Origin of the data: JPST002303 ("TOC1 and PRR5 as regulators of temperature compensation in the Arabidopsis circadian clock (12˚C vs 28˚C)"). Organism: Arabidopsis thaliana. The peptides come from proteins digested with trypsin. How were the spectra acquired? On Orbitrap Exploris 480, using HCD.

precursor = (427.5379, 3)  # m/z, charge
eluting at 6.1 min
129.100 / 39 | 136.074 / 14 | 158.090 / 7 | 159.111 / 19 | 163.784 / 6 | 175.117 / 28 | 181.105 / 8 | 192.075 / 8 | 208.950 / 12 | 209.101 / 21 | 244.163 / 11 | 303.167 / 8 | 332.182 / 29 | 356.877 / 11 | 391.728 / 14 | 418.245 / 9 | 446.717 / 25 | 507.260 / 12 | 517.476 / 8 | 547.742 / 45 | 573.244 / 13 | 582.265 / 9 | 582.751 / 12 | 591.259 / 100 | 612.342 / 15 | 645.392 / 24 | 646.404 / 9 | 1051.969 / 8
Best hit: VSSDNDRGFQR
Conf.: 0.99
Molecular formula: C51H81N19O20
Monoisotopic mass: 1279.5905 Da
Error: +1.0 ppm
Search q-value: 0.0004
Precursor neutral mass: 1279.592 Da
Fragment assignments: 175.117 [y1] | 303.167 [y2] | 507.260 [y4] | 332.182 [y5^2] | 446.717 [y7^2] | 547.742 [y9^2] | 591.259 [y10^2] | 158.090 [y1-17] | 582.265 [y10-18^2] | 582.751 [y10-17^2] | 159.111 [a2]